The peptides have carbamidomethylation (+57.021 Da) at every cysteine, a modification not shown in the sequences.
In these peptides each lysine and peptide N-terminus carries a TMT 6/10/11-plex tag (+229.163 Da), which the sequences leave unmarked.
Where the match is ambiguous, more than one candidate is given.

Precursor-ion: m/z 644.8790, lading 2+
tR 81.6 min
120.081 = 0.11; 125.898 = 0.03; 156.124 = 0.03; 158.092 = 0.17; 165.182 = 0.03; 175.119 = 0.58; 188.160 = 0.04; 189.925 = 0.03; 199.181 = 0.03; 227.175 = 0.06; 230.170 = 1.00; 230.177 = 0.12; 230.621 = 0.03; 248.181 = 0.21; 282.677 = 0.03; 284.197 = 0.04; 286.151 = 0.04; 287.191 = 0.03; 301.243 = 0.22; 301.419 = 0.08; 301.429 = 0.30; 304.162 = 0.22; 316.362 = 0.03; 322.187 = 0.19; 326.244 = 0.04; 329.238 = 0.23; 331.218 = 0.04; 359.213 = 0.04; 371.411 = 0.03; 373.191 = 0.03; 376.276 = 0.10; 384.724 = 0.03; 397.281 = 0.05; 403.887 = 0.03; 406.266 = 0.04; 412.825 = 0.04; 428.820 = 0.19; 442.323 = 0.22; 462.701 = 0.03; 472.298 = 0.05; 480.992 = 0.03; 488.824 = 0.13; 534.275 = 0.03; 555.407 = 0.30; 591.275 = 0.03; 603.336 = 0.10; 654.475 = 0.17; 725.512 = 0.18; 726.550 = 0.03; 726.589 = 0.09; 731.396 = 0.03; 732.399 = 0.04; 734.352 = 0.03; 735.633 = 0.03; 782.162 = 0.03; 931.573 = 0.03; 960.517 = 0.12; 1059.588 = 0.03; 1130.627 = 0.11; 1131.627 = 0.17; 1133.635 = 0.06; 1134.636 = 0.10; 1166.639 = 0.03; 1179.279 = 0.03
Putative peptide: VLLVAMEER
Posterior probability: 99%
PTMs: only the fixed ones
Mass error: +0.9 ppm
Cleavages seen: 7 of 8
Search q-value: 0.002
Protein match: Aldehyde dehydrogenase family 3 member B1 (Aldh3b1, Q80VQ0)
Neutral mass: 1287.743 Da
Assignments: 175.119 -> y1, 304.162 -> y2, 734.352 -> y6, 960.517 -> y8, 329.238 -> b1, 442.323 -> b2, 555.407 -> b3, 654.475 -> b4, 725.512 -> b5, 158.092 -> y1-NH3, 286.151 -> y2-H2O, 301.243 -> a1, 284.197 -> int(LVA), 326.244 -> int(LLV), 397.281 -> int(LLVA), 230.170 -> whole tag

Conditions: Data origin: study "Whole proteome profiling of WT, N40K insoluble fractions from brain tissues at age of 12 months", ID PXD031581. The sample comes from Mus musculus. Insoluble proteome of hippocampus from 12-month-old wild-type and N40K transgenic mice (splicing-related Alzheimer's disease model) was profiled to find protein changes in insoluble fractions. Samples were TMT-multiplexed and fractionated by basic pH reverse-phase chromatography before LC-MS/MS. Experimental condition: run type: fraction series; material: hippocampus; time: 12 months of age; extract: RIPA-insoluble fraction (8 M urea, 2% SDS); tmt mix: wild type and N40K transgenic; fraction: 25. Enzymatic digestion was performed using trypsin. Run on Q Exactive HF, fragmented with HCD.